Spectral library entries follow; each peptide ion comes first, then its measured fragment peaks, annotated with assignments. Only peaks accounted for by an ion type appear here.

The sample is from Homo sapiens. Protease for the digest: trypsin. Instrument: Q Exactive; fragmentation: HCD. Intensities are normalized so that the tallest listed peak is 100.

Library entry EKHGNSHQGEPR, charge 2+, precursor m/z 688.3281
110.071:59 imm H
167.093:26 int(HG-CO)
175.119:33 y1
187.071:3 int(GE)
195.088:9 int(HG)
240.134:26 b2-H2O
255.144:4 y2-NH3
258.145:5 b2
272.172:100 y2
284.124:13 int(GEP)
377.193:15 b3-H2O
395.201:4 b3
458.232:11 y4
550.748:5 y10-H2O++
551.240:5 y10-NH3++
559.757:55 y10++
586.294:13 y5
623.804:5 y11++
679.326:30 parent-H2O++
679.820:31 parent-NH3++
723.349:9 y6
810.382:13 y7
924.411:13 y8
981.448:40 y9
1087.459:9 b10-NH3
1104.483:20 b10
1118.498:13 y10
Certainty: 0.99

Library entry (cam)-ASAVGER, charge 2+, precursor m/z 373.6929
101.071:100 a1
102.055:4 imm E
112.087:3 imm R-NH3
131.081:4 int(SA-CO)
143.118:14 int(AV-CO)
158.092:10 y1-NH3
159.076:7 int(SA)
171.111:3 int(AV)
175.119:44 y1
187.071:5 int(GE)
188.103:11 a2
198.087:14 b2-H2O
216.098:10 b2
269.124:8 b3-H2O
287.134:3 b3
344.157:9 y3-NH3
361.183:28 y3
460.251:30 y4
531.289:52 y5
600.311:5 y6-H2O
618.321:36 y6
Certainty: 0.85

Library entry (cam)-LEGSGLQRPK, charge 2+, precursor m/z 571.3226
101.071:3 imm Q
102.055:8 imm E
129.103:18 y1-H2O
130.086:4 y1-NH3
143.118:100 a1
147.113:8 y1
244.166:6 y2
258.145:3 int(SGL)
272.161:26 a2
300.156:10 b2
357.178:4 b3
400.267:2 y3
528.325:3 y4
698.432:4 y6
785.465:4 y7
825.454:2 y8-NH3
842.486:31 y8
971.528:16 y9
Certainty: 0.90